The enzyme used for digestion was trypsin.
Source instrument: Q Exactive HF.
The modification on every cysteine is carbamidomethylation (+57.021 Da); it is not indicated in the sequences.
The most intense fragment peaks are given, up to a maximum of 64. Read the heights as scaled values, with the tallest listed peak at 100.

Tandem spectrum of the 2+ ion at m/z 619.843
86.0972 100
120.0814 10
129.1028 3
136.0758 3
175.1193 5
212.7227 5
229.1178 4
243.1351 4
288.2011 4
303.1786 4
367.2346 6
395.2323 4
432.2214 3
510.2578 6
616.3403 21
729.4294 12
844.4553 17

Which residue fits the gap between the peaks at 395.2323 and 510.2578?
The residue matching the gap of 115.0255 is aspartate (D), residue mass 115.0269.

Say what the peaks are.
m/z 86.0972: imm(L/I)
m/z 175.1193: y_1+
m/z 229.1178: ID internal
m/z 243.1351: LE internal
m/z 303.1786: y_3+
m/z 367.2346: a_4+
m/z 395.2323: b_4+
m/z 432.2214: y_4+
m/z 510.2578: b_5+
m/z 616.3403: y_6+
m/z 729.4294: y_7+
m/z 844.4553: y_8+

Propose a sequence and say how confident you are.
(-17.03)-QGIIDIALEGAR [firm, 99%]